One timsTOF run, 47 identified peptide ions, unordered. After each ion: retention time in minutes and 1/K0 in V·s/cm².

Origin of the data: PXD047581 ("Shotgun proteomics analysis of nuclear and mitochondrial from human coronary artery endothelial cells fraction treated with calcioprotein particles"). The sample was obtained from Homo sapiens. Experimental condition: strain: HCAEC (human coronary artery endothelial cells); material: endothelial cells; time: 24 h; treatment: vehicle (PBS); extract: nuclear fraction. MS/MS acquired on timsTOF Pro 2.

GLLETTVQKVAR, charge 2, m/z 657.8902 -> 1/K0 1.004, RT 23.3 min
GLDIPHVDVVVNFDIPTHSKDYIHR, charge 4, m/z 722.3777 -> 1/K0 0.932, RT 41.6 min
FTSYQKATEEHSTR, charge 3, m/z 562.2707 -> 1/K0 0.864, RT 7.8 min
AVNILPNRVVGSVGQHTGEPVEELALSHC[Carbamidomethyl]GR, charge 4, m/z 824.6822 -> 1/K0 1.073, RT 34.9 min
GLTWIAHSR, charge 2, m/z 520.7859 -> 1/K0 0.884, RT 16.0 min
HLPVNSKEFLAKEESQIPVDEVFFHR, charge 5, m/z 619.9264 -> 1/K0 0.875, RT 39.1 min
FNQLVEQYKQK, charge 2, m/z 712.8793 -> 1/K0 1.023, RT 13.6 min
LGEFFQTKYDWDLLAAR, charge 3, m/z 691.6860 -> 1/K0 0.876, RT 46.6 min
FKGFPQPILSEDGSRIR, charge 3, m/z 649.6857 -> 1/K0 0.964, RT 28.3 min
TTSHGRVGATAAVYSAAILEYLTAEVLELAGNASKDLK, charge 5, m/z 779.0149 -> 1/K0 0.988, RT 54.4 min
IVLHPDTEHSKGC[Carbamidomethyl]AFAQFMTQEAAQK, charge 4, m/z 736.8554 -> 1/K0 0.965, RT 28.5 min
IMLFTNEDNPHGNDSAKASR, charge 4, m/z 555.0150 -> 1/K0 0.878, RT 17.1 min
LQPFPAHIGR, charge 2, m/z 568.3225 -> 1/K0 0.903, RT 20.3 min
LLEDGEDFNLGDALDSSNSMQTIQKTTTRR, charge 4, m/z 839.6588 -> 1/K0 0.997, RT 39.5 min
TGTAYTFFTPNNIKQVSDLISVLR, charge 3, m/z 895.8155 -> 1/K0 1.004, RT 51.7 min
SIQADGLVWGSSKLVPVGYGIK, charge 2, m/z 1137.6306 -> 1/K0 1.363, RT 43.6 min
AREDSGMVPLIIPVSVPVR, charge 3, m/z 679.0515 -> 1/K0 0.841, RT 46.3 min
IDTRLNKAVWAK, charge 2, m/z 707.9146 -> 1/K0 1.013, RT 16.2 min
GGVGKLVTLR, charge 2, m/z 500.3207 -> 1/K0 0.863, RT 15.7 min
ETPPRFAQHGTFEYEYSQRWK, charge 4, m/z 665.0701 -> 1/K0 0.924, RT 22.8 min
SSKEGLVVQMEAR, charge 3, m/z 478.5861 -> 1/K0 0.768, RT 15.9 min
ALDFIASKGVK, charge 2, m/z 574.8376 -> 1/K0 0.926, RT 19.9 min
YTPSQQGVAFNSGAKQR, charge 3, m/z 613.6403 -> 1/K0 0.903, RT 12.0 min
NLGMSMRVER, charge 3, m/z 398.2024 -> 1/K0 0.708, RT 15.0 min
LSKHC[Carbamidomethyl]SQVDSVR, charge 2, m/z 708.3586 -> 1/K0 0.992, RT 7.1 min
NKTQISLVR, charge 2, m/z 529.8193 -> 1/K0 0.868, RT 10.9 min
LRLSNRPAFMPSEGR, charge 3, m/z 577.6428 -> 1/K0 0.831, RT 19.1 min
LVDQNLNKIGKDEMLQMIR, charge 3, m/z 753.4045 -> 1/K0 0.978, RT 34.5 min
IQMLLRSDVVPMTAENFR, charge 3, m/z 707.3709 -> 1/K0 0.870, RT 41.0 min
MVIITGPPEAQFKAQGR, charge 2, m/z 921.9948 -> 1/K0 1.142, RT 28.9 min
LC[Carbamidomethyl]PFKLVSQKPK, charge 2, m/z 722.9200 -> 1/K0 1.098, RT 18.0 min
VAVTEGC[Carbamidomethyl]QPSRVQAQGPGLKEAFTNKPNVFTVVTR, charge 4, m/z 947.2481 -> 1/K0 1.100, RT 32.9 min
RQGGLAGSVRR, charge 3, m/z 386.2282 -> 1/K0 0.748, RT 6.9 min
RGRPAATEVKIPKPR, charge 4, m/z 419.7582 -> 1/K0 0.811, RT 9.0 min
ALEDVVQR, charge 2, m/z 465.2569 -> 1/K0 0.814, RT 15.1 min
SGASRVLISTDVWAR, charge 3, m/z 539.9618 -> 1/K0 0.812, RT 28.6 min
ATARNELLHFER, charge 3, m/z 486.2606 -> 1/K0 0.809, RT 15.0 min
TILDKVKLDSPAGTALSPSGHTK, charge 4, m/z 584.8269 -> 1/K0 0.912, RT 27.3 min
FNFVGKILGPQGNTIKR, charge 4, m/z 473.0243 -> 1/K0 0.800, RT 28.9 min
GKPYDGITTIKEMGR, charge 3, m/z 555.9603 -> 1/K0 0.860, RT 18.8 min
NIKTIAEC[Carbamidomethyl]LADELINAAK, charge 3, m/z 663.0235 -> 1/K0 0.941, RT 51.1 min
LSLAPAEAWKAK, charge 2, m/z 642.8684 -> 1/K0 1.012, RT 23.9 min
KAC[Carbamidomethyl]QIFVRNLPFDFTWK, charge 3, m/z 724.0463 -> 1/K0 0.928, RT 43.2 min
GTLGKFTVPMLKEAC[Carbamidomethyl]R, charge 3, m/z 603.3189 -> 1/K0 0.879, RT 28.8 min
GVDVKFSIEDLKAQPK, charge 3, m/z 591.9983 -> 1/K0 0.909, RT 28.7 min
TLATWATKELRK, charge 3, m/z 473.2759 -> 1/K0 0.766, RT 19.1 min
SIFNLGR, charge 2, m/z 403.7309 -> 1/K0 0.743, RT 26.0 min